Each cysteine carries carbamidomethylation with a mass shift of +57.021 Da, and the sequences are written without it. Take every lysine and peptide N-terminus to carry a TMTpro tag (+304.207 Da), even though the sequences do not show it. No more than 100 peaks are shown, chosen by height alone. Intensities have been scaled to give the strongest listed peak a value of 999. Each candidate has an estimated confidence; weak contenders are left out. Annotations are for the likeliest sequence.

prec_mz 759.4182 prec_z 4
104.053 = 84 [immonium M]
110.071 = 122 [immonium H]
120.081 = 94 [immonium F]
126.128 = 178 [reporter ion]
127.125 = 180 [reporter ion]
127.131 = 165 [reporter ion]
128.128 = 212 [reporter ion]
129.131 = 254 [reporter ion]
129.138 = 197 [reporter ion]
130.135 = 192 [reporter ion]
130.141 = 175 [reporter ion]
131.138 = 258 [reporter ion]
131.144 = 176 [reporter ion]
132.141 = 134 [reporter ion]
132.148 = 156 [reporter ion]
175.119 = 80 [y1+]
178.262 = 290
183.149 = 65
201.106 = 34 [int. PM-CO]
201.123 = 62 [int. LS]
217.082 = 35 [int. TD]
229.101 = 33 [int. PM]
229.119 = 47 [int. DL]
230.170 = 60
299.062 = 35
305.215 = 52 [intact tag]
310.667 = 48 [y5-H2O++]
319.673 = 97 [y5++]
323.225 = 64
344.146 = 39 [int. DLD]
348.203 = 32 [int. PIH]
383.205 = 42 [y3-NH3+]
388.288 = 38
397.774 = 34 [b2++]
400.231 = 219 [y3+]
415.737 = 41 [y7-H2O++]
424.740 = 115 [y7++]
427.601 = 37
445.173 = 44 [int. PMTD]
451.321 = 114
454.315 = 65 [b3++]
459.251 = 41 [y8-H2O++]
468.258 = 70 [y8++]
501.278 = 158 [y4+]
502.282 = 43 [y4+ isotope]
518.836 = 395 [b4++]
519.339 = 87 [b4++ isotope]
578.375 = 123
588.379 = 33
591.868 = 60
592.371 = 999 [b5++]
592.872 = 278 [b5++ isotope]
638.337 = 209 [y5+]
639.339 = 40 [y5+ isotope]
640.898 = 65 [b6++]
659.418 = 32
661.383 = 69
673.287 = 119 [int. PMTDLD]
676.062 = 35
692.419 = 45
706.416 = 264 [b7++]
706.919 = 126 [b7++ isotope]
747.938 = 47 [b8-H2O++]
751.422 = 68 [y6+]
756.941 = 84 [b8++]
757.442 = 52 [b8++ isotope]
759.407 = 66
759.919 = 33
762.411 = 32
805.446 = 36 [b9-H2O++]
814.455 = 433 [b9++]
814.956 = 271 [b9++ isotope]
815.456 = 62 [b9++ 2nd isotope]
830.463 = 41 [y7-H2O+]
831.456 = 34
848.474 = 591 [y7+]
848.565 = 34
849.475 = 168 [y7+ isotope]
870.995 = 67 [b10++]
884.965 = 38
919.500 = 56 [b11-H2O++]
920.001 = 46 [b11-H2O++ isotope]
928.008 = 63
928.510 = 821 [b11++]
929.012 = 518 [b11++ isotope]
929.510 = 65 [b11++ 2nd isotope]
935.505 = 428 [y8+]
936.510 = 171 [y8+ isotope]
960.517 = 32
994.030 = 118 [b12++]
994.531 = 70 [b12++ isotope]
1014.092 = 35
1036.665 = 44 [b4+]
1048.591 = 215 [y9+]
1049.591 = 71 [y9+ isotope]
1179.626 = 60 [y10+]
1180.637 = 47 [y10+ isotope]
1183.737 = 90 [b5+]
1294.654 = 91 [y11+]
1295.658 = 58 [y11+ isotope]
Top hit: KGLEFPMTDLDMLSPIHTPQR - 0.99
Modified residues: only the fixed ones | Chemical formula: C123[13C]14H222N30[15N]4O38S2 | Error: +5.3 ppm | Intensity explained: 89% | Bond coverage: 18 of 20 | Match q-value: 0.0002 | Order not fixed by the main ion series: K1-G2, P19-Q20

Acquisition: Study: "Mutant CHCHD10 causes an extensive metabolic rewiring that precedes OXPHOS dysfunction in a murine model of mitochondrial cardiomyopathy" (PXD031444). The sample under study is from Mus musculus. Conditions of this sample: material: heart. For digestion, trypsin was used. Recorded with HCD fragmentation (instrument: Orbitrap Fusion Lumos).